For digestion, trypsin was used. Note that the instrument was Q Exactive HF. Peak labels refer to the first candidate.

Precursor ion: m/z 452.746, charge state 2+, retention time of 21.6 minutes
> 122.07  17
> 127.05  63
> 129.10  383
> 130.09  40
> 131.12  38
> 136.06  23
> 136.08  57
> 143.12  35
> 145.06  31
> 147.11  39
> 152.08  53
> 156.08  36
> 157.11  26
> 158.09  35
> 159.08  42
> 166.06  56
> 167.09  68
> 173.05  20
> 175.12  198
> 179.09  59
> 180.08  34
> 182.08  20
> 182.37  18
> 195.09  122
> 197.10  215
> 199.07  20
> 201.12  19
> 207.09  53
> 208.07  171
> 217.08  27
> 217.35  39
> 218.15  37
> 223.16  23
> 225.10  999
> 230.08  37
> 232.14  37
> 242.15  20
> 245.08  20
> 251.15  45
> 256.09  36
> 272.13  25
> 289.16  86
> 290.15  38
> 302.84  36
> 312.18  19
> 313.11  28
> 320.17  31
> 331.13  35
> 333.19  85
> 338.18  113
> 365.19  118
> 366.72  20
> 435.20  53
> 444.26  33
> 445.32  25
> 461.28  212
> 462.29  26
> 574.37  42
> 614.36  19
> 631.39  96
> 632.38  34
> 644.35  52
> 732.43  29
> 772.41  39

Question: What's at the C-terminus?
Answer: Arginine, written R.

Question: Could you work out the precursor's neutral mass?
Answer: By the relation M = (m/z − 1.00728) × 2, M is 903.477 Da.

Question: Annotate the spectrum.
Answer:
461.28: y4
175.12: y1
631.39: y6
333.19: y3
574.37: y5
232.14: y2
256.09: b3-H2O
158.09: y1-NH3
331.13: b4
444.26: y4-NH3
145.06: a2
732.43: y7
313.11: b4-H2O
157.11: y1-H2O
173.05: b2
366.72: y7^2
614.36: y6-NH3

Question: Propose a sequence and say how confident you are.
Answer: GDTGIKTGR
Confidence in the match: 0.99

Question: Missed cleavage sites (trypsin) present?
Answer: 1 (after K6).

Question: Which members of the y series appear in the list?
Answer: y1, y2, y3, y4, y5, y6 and y7.

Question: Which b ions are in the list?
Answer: b2 and b4.

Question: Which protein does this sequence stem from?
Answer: Conidiation-specific protein 6 (CNMCM8927_007603, A0AAN6BNW7, Aspergillus lentulus), residues 48 to 56 (shared; other genes: 2).